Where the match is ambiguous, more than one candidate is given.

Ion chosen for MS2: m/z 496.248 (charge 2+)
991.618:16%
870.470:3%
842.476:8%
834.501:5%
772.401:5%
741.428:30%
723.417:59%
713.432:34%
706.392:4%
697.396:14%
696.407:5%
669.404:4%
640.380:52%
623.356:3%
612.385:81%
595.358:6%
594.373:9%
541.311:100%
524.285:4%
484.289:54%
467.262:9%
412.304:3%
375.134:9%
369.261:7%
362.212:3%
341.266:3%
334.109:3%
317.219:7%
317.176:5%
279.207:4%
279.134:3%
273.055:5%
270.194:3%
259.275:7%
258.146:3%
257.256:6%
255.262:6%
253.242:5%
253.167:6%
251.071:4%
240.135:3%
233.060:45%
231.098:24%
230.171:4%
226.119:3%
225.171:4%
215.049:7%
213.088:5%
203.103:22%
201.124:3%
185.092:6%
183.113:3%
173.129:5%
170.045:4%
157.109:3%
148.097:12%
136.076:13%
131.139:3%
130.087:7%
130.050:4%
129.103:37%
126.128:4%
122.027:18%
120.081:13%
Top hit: RLVDGVTEC [99%]
Formula: C40H70N12O15S; Taxon: Homo sapiens; Measured neutral mass: 990.481 Da; Order not shown by the fragments: R1-L2
Annotation:
b5	541.311
a6	612.385
b7-H2O	723.417
b4	484.289
b6	640.380
y2-H2O	233.060
a7	713.432
b7	741.428
int. TE	231.098
int. TE-CO	203.103
y1	122.027
b4-NH3	467.262
a8	842.476
b3	369.261
b2-NH3	253.167
int. TE-H2O	213.088
int. VT-CO	173.129
b5-NH3	524.285
y2	251.071
b8	870.470
b2	270.194
a3	341.266
b7-H2O^2	362.212
int. GVT-H2O	240.135
int. VT-H2O	183.113
b6-NH3	623.356
y3-H2O	334.109
int. VT	201.124
int. GVT	258.146

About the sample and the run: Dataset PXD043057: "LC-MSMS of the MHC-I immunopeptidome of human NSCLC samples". Sample origin: Homo sapiens. The peptides were not produced by a protease digestion step. Source instrument: orbitrap.